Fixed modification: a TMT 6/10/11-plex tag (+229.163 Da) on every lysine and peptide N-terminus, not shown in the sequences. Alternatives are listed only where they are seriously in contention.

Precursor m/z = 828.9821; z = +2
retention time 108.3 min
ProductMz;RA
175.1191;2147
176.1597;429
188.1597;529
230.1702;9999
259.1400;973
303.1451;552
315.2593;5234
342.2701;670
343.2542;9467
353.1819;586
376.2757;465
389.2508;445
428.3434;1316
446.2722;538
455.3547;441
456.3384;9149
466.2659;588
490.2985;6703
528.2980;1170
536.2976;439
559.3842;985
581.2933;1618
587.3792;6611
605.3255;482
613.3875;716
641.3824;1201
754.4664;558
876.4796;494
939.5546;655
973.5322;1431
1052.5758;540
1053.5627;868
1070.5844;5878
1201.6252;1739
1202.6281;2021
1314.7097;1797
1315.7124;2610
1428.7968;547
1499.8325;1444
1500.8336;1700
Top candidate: IIMPPSALDTLTR, firm
PTMs: only the fixed ones; Elemental formula: C71[13C]4H130N17[15N]O21S; Bonds covered: 10 of 12; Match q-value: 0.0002; Organism: Drosophila melanogaster; Precursor neutral mass: 1655.950 Da; Residues whose order the peaks leave open: S6-A7, L11-T12
Explained peaks: 175.1191: y1, 230.1702: whole tag, 259.1400: y2-NH3, 315.2593: a1, 343.2542: b1, 353.1819: internal PPSA, 389.2508: y3, 428.3434: a2, 456.3384: b2, 466.2659: internal PPSAL, 490.2985: y4, 559.3842: a3, 581.2933: internal PPSALD, 587.3792: b3, 605.3255: y5, 876.4796: y8, 939.5546: b7, 973.5322: y9, 1052.5758: y10-H2O, 1053.5627: y10-NH3, 1070.5844: y10, 1201.6252: y11, 1202.6281: y11 M+1, 1314.7097: y12, 1315.7124: y12 M+1

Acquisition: The sample material stems from Drosophila melanogaster. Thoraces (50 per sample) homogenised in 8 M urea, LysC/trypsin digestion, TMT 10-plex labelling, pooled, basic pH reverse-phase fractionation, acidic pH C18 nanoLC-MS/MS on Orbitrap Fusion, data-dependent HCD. The sample: run type: fraction series; strain: w1118; material: thorax (skeletal muscle), male; mixed conditions: age 1 week and 8 weeks; fraction: 11. Cleavage enzyme: trypsin. Spectra were acquired by HCD fragmentation; the instrument was Orbitrap Fusion.